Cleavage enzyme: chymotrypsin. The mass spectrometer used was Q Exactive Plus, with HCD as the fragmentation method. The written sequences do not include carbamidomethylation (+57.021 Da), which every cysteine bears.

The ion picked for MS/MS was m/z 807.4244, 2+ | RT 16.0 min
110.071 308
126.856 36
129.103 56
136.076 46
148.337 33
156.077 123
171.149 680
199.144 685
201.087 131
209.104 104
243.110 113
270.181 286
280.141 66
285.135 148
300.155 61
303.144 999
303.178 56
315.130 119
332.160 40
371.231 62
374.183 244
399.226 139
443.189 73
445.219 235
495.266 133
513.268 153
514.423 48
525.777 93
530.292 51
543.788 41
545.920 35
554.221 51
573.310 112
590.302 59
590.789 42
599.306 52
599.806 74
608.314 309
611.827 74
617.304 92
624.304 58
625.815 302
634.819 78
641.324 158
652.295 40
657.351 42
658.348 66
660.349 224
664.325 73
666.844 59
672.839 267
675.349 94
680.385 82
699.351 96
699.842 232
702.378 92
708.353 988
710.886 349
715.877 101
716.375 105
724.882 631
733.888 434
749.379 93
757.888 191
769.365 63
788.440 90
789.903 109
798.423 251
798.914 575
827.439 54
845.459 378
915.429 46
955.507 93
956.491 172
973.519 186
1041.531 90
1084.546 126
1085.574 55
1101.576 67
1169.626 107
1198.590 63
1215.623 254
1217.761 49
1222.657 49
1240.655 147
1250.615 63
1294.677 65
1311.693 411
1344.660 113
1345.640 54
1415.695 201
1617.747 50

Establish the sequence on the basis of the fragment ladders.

With m/z 807.4244 and charge 2+, the precursor has a neutral mass of 1612.834 Da.

For the y series, read from the C-terminus and start from water plus a proton (19.018):
y2 303.144: +284.126 = a gap (could be F + H, in either order)
y3 374.183: +71.039 = A
y4 445.219: +71.036 = A
y5 573.310: +128.091 = K
y6 660.349: +87.039 = S
y7 788.440: +128.091 = K
y8 845.459: +57.019 = G
y9 973.519: +128.060 = Q
y10 1101.576: +128.057 = Q
y11 1215.623: +114.047 = N
y12 1344.660: +129.037 = E
y13 1415.695: +71.035 = A
From the end of the y ladder to the whole peptide (MH+): 198.15 = maybe V + V

b-ion series, N-terminus onward, starting at 1.007 (a proton):
b2 199.144: +198.137 = maybe V + V
b3 270.181: +71.037 = A
b4 399.226: +129.045 = E
b5 513.268: +114.042 = N
b6 641.324: +128.056 = Q
b ion 1041.531: +400.207 = a gap, not read here
b ion 1169.626: +128.095 = K
b ion 1240.655: +71.029 = A
b ion 1311.693: +71.038 = A
Final b -> MH+ less water: 284.14 = a gap (could be F + H, in either order)

The steps fix [198.137]AENQQGKSKAA[284.126], where a mass stands for residues that they leave open.

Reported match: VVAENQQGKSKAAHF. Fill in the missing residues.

198.137 = VV (calculated 198.137)
284.126 = HF (calculated 284.127)
Calculated mass 1612.832 Da; observed 1612.834 Da.

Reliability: confident
Fragment ions: 303.14 y2, 374.18 y3, 445.22 y4, 573.31 y5, 660.35 y6, 788.44 y7, 845.46 y8, 973.52 y9, 1101.58 y10, 1215.62 y11, 608.31 y11(2+), 1344.66 y12, 672.84 y12(2+), 1415.70 y13, 708.35 y13(2+), 757.89 y14(2+), 199.14 b2, 270.18 b3, 399.23 b4, 513.27 b5, 641.32 b6, 1041.53 b10, 1169.63 b11, 1240.66 b12, 1311.69 b13, 724.88 b14(2+), 285.14 y2-H2O, 955.51 y9-H2O, 956.49 y9-NH3, 1084.55 y10-NH3, 1198.59 y11-NH3, 599.31 y11-H2O(2+), 599.81 y11-NH3(2+), 664.33 y12-NH3(2+), 699.35 y13-H2O(2+), 699.84 y13-NH3(2+), 749.38 y14-NH3(2+), 1222.66 b12-H2O, 611.83 b12-H2O(2+), 1294.68 b13-NH3, 715.88 b14-H2O(2+), 716.38 b14-NH3(2+), 171.15 a2, 371.23 a4, 798.42 precursor-H2O(2+), 798.91 precursor-NH3(2+), 201.09 int AE, 209.10 int AH, 243.11 int NQ, 280.14 int AAH, 300.16 int VAE, 315.13 int AEN, 443.19 int AENQ, 110.07 imm(H)